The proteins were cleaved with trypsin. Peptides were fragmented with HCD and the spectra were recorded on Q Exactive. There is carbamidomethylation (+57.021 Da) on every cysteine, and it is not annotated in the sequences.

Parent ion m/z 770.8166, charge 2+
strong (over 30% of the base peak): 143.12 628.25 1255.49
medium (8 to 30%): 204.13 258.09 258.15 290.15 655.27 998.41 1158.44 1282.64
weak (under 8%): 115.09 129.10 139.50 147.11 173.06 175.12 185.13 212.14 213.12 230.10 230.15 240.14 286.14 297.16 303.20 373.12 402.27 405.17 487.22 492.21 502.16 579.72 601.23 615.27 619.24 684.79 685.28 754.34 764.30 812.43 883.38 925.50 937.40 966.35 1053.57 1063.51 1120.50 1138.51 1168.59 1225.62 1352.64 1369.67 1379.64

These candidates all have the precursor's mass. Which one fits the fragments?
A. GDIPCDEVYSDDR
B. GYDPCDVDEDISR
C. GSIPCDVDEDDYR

Answer: A, GDIPCDEVYSDDR. Ion types: b and y; matched: 15 for A, 1 for B and 2 for C.

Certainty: near certain, 99%
Assignments:
- b2, 173.06
- y1, 175.12
- int. PC-28, 230.10
- int. PC, 258.09
- a3, 258.15
- b3, 286.14
- y2, 290.15
- int. PCD, 373.12
- y3, 405.17
- y4, 492.21
- int. PCDE, 502.16
- y9(2+), 579.72
- int. PCDEV, 601.23
- y10-18(2+), 619.24
- y10(2+), 628.25
- y5, 655.27
- y11(2+), 684.79
- y6, 754.34
- int. PCDEVY, 764.30
- y7, 883.38
- y8, 998.41
- y9, 1158.44
- y10, 1255.49